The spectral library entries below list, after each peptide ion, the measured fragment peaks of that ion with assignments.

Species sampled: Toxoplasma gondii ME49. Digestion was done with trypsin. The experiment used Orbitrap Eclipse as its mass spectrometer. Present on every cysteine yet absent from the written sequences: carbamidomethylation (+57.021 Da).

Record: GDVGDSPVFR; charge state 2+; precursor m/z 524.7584
86.096	63	?
98.100	3	?
102.055	4	?
120.081	11	Imm-F
132.078	3	?
136.076	4	?
158.345	3	?
173.056	7	b2
175.119	19	y1
199.180	47	?
227.175	15	?
243.110	6	?
272.125	6	b3
286.150	5	?
303.178	17	y5^2+
303.213	3	?
322.188	3	y2
341.219	3	?
356.192	3	?
394.181	8	?
394.674	3	?
432.221	10	?
465.040	3	?
518.310	16	y4
540.942	3	?
562.261	3	?
577.316	4	?
579.287	15	?
580.291	19	?
605.341	39	y5
648.839	6	?
664.336	4	?
689.339	4	?
690.326	5	?
707.344	9	?
708.352	18	?
713.361	6	?
720.371	14	y6
759.375	4	y7-H2O
777.390	60	y7
804.367	5	?
805.370	13	?
816.338	4	?
821.391	34	?
822.393	100	?
833.363	5	?
876.461	8	y8
918.447	5	?
935.480	19	?
946.449	6	?
Posterior probability: 0.99

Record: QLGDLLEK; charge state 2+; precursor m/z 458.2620
84.044	12	Imm-E-H2O
84.080	16	Imm-K-NH3
86.096	100	Imm-L/I
101.071	7	a1
102.055	4	Imm-E
110.071	15	?
115.087	2	?
120.080	17	?
129.065	4	?
129.102	22	y1-H2O
130.086	13	y1-NH3
136.075	4	?
141.065	5	?
141.102	3	?
145.097	10	?
147.113	22	y1
155.081	3	?
157.133	15	?
158.092	4	?
171.113	14	internal LG
173.092	11	?
173.128	6	?
175.119	16	?
181.097	12	?
183.112	14	?
185.092	4	?
185.129	5	?
196.144	12	?
197.128	39	?
199.107	7	?
199.180	6	internal LL-CO
201.123	18	?
214.155	13	a2
215.138	4	?
220.622	5	?
224.139	5	b2-H2O
225.123	11	b2-NH3
227.176	3	internal LL
229.119	10	?
240.135	11	?
242.150	3	b2
252.135	8	?
258.145	22	y2-H2O
270.145	8	?
272.166	3	?
276.156	17	y2
286.140	15	internal LGD
296.123	3	?
303.178	10	?
351.167	3	?
371.231	4	y3-H2O
381.187	5	?
389.239	9	y3
396.188	19	b4-H2O
397.172	12	b4-NH3
399.222	5	internal LGDL
423.209	4	?
437.732	5	?
438.231	6	?
440.236	13	?
449.256	20	prec-H2O^2+
473.251	4	?
482.265	3	?
500.279	3	?
502.324	15	y4
509.272	15	b5-H2O
524.272	3	?
587.304	5	?
594.355	3	?
617.351	4	y5
622.357	10	b6-H2O
656.362	3	y6-H2O
674.364	41	?
675.338	8	?
743.351	3	?
744.344	4	?
751.398	7	b7-H2O
761.368	45	?
874.449	17	?
Posterior probability: 0.99